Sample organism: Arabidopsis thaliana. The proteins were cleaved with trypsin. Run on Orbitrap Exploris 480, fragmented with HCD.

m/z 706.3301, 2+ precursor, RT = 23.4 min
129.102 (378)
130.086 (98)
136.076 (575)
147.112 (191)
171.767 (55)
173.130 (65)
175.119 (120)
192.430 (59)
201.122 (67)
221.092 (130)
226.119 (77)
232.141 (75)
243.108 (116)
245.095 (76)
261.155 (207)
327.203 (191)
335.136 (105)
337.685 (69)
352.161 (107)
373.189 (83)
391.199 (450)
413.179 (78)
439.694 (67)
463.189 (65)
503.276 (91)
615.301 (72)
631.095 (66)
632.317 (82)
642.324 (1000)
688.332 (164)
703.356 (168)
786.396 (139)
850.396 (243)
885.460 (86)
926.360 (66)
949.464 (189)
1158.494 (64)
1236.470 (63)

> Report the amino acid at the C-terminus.
It is lysine (K).

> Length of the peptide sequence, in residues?
Number of residues: 12.

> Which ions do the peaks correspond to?
y1 = 147.112, y2 = 261.155, y4 = 503.276, y5 = 632.317, y6 = 703.356, y7 = 850.396, y8 = 949.464, b2 = 221.092, b3 = 335.136, b4 = 463.189, y1-H2O = 129.102, y1-NH3 = 130.086, y5-NH3 = 615.301, y7-CH4SO = 786.396, y8-CH4SO = 885.460, imm(Y) = 136.076

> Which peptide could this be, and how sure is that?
{"YGNQVM(+15.99)AEELNK": "firm, 99%"}

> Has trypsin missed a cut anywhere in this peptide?
None were missed.

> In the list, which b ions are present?
b2, b3 and b4.

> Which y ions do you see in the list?
y1, y2, y4, y5, y6, y7 and y8.